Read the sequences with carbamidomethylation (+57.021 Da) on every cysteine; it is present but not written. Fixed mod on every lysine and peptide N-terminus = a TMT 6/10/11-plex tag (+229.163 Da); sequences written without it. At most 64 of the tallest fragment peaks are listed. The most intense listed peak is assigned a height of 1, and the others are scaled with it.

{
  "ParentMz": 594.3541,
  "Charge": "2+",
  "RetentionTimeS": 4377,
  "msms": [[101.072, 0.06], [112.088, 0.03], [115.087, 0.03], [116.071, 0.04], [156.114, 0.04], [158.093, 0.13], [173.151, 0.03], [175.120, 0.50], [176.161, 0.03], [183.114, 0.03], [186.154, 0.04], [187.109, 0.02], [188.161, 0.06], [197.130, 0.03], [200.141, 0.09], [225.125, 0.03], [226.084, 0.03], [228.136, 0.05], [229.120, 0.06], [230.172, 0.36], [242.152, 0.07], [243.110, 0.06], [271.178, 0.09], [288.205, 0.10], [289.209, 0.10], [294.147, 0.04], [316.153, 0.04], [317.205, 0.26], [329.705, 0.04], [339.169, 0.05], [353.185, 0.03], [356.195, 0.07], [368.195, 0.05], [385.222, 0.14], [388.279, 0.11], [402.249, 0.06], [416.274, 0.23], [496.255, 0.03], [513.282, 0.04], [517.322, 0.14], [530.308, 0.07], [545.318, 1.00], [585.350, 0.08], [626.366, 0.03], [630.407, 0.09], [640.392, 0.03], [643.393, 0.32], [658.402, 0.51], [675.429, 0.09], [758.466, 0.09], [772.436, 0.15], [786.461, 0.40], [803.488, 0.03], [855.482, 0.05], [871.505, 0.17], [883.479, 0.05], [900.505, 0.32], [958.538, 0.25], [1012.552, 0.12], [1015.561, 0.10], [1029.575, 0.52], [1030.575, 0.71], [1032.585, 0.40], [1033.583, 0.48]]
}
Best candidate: SVELQNLR (prob. 0.99)
PTMs: only the fixed ones; Chemical formula: C48[13C]4H91N14[15N]O16; Calculated monoisotopic mass: 1186.6873 Da; Backbone bonds with an ion: 7 of 7; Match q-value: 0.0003; Organism: Desulfitobacterium hafniense
Annotated peaks: [(101.07, "Imm-Q"), (112.09, "Imm-R-NH3"), (158.09, "y1-NH3+"), (175.12, "y1+"), (200.14, "internal NL-CO"), (228.14, "internal NL"), (229.12, "internal VE"), (230.17, "whole tag"), (242.15, "internal LQ"), (243.11, "internal QN"), (271.18, "y2-NH3+"), (288.21, "y2+"), (289.21, "a1+"), (317.21, "b1+"), (356.20, "internal LQN"), (385.22, "y3-NH3+"), (388.28, "a2+"), (402.25, "y3+"), (416.27, "b2+"), (513.28, "y4-NH3+"), (517.32, "a3+"), (530.31, "y4+"), (545.32, "b3+"), (585.35, "parent-H2O++"), (626.37, "y5-NH3+"), (630.41, "a4+"), (640.39, "b4-H2O+"), (643.39, "y5+"), (658.40, "b4+"), (758.47, "a5+"), (772.44, "y6+"), (786.46, "b5+"), (871.51, "y7+"), (883.48, "b6-NH3+"), (900.51, "b6+")]

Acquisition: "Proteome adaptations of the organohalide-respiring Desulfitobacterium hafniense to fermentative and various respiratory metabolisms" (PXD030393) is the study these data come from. Origin (species): Desulfitobacterium hafniense DCB-2. Sample details: strain: DCB-2; material: cells; extract: OFF-Gel peptide fraction; fraction: 05. Proteolytic enzyme: trypsin. Spectra were recorded on Orbitrap Fusion Lumos using HCD fragmentation.